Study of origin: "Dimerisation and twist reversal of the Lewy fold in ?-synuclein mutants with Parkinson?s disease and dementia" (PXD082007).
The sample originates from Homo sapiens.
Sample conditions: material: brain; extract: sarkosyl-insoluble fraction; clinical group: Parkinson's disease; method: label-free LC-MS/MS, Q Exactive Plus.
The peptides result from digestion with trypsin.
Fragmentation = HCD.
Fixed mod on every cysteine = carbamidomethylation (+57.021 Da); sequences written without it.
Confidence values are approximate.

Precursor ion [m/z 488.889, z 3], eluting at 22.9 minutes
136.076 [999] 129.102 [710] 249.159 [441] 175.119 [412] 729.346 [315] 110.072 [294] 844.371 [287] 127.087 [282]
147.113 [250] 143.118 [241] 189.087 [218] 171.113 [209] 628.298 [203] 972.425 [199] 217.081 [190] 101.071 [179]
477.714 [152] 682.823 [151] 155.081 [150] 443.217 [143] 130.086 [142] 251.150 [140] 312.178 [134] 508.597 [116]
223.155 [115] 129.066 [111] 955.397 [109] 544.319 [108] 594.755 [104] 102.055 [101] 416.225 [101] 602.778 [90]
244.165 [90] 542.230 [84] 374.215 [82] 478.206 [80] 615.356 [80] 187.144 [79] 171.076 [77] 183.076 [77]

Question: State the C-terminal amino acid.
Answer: Arginine, symbol R.

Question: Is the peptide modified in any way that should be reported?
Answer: No, nothing to report.

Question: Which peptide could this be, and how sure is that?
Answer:
#1 IYSEQDTGQMHR (confident)

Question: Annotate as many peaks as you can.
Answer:
* 101.071 = Imm-Q
* 102.055 = Imm-E
* 110.072 = Imm-H
* 136.076 = Imm-Y
* 175.119 = y1
* 189.087 = internal SE-CO
* 217.081 = internal SE
* 249.159 = a2
* 312.178 = y2
* 443.217 = y3
* 477.714 = y8-H2O²⁺
* 478.206 = y8-NH3²⁺
* 542.230 = y9-H2O²⁺
* 594.755 = y10²⁺
* 628.298 = y5
* 729.346 = y6
* 844.371 = y7
* 955.397 = y8-NH3
* 972.425 = y8

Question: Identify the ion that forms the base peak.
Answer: The m/z 136.076 peak is Imm-Y, meaning the immonium ion of tyrosine.